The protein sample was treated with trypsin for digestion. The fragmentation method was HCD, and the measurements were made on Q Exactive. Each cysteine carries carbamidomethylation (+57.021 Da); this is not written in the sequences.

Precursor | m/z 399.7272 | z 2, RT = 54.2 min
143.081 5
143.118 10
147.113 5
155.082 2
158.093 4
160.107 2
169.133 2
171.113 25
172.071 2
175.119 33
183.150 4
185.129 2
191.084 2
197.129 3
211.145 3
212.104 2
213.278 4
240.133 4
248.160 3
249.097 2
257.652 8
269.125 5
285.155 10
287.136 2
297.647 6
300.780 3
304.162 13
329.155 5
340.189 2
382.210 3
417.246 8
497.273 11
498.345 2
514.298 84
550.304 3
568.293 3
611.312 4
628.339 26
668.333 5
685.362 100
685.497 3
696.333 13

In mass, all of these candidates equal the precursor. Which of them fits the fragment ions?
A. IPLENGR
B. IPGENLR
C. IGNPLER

Answer: C
Tally of matched b and y ions: 3 for A, 3 for B and 10 for C.

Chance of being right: 0.99
Peak assignments:
y1	175.119
y2	304.162
y3	417.246
y4	514.298
y4 2+	257.652
y5	628.339
y6	685.362
b2	171.113
b3	285.155
b4	382.210
y1-NH3	158.093
y2-NH3	287.136
y4-NH3	497.273
y5-NH3	611.312
y6-NH3	668.333
a2	143.118
int. GN	172.071
int. PL-CO	183.150
int. PL	211.145
int. NP	212.104
int. GNP	269.125
int. PLE	340.189